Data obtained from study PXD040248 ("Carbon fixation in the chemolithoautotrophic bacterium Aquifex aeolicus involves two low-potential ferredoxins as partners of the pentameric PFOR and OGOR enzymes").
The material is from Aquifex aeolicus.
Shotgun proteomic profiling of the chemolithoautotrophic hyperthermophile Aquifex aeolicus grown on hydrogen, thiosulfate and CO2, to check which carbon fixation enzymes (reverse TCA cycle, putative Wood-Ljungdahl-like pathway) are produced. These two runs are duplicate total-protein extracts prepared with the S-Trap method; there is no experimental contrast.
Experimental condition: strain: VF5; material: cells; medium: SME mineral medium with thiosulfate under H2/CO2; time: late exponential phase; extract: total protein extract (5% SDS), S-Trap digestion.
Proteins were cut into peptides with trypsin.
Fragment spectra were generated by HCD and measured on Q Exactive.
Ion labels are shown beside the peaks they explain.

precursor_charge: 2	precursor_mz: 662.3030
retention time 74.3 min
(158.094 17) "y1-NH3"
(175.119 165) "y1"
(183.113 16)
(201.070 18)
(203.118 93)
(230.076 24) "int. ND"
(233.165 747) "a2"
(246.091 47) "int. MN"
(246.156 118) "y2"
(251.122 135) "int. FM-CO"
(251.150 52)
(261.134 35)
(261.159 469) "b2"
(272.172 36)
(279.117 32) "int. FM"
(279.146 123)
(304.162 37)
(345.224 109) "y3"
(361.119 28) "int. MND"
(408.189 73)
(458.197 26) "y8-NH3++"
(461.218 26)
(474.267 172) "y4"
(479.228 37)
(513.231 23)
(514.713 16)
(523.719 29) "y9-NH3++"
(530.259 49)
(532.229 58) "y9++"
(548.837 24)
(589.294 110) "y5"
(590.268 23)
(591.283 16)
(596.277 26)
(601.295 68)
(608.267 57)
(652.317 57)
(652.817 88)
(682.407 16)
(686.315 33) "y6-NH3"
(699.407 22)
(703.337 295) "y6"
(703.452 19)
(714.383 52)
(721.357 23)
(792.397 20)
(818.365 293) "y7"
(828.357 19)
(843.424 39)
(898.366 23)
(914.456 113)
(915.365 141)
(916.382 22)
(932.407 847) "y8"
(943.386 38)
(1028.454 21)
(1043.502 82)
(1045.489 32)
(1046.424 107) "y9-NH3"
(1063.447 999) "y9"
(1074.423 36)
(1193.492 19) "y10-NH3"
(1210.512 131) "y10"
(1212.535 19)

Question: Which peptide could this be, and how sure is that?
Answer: {"LFMNDNDEVAR": "99%"}